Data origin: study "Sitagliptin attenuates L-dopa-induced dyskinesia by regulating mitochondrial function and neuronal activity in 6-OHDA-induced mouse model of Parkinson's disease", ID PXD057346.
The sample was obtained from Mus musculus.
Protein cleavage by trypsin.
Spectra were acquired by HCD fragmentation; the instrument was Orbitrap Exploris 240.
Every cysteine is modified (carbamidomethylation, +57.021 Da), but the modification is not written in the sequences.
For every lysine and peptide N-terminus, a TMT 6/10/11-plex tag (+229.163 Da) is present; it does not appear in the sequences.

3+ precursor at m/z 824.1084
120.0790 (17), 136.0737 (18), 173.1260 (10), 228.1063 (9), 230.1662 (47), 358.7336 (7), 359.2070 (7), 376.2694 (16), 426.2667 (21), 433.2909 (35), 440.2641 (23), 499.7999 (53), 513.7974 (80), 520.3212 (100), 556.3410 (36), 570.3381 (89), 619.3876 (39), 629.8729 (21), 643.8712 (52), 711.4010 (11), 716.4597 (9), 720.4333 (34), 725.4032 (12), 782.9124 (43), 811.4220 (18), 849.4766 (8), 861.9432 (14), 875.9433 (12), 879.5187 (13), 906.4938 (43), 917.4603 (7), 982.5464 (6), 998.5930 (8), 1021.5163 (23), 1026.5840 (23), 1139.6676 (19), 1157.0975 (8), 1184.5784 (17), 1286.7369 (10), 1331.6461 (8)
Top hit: EKYFLFYDGETVSGK
P(correct): 99%
Other candidates: none
Chemical formula: C108[13C]12H179N20[15N]3O32; Theoretical neutral mass: 2469.3400 Da; Precursor mass error: -14.8 ppm; Intensity explained: 82%; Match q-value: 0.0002; Protein: Vacuolar protein sorting-associated protein 26B (Vps26b, Q8C0E2); Protein positions: 35-49; Order taken from the database: none
Identified fragments: 120.08 (F immonium), 136.07 (Y immonium), 230.17 (whole tag), 358.73 (b2++), 359.21 (b1+), 376.27 (y1+), 433.29 (y2+), 440.26 (b3++), 513.80 (b4++), 520.32 (y3+), 570.34 (b5++), 619.39 (y4+), 643.87 (b6++), 716.46 (b2+), 720.43 (y5+), 725.40 (b7++), 782.91 (b8++), 811.42 (b9++), 849.48 (y6+), 875.94 (b10++), 879.52 (b3+), 906.49 (y7+), 917.46 (b11-H2O++), 998.59 (a4+), 1021.52 (y8+), 1026.58 (b4+), 1139.67 (b5+), 1184.58 (y9+), 1286.74 (b6+), 1331.65 (y10+)